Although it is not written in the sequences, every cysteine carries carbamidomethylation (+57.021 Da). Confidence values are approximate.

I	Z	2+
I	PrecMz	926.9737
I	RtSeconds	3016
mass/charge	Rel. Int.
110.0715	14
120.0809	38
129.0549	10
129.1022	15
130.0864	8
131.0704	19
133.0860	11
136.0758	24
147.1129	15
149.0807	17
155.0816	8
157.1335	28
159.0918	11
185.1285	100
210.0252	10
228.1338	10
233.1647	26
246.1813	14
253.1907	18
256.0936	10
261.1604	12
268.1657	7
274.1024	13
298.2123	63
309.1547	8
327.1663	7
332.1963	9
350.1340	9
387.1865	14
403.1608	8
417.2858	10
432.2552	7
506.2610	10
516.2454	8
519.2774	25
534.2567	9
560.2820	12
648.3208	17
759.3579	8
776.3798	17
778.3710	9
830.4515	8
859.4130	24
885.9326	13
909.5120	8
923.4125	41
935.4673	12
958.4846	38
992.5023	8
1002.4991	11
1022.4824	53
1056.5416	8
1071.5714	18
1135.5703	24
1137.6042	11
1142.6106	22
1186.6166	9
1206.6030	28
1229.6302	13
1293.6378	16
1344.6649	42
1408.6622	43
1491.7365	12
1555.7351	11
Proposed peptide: LALFN(deam)SAIVM(ox)QESGEVK - 99%
Calculated monoisotopic mass: 1851.9288 Da
Share of listed intensity explained: 72%
Cleavages seen: 13 of 16
Protein match: Protein O-mannosyl-transferase TMTC3 (TMTC3, Q6ZXV5)
Residues: 633-649
Explained peaks: 120.0809 = imm F, 129.1022 = y1-H2O, 130.0864 = y1-NH3, 147.1129 = y1, 157.1335 = a2, 185.1285 = b2, 233.1647 = internal LF-CO, 246.1813 = y2, 256.0936 = internal N(deam)SA-H2O, 261.1604 = internal LF, 274.1024 = internal N(deam)SA, 298.2123 = b3, 332.1963 = internal ALF, 350.1340 = internal FN(deam)S, 387.1865 = internal N(deam)SAI, 519.2774 = y5, 648.3208 = y6, 759.3579 = y7-NH3, 776.3798 = y7, 778.3710 = y14++, 859.4130 = y8-CH4SO, 923.4125 = y8, 958.4846 = y9-CH4SO, 1022.4824 = y9, 1071.5714 = y10-CH4SO, 1135.5703 = y10, 1142.6106 = y11-CH4SO, 1206.6030 = y11, 1229.6302 = y12-CH4SO, 1293.6378 = y12, 1344.6649 = y13-CH4SO, 1408.6622 = y13, 1491.7365 = y14-CH4SO, 1555.7351 = y14

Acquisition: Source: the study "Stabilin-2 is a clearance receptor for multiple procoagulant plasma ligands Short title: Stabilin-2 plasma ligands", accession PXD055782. Sample: Homo sapiens. Recorded for this sample: material: cultured cells incubated with human plasma; treatment: human plasma and biotin (TurboID proximity labeling); extract: streptavidin pull-down of biotinylated proteins. The protease used was trypsin. The fragmentation method was HCD, and the measurements were made on Q Exactive.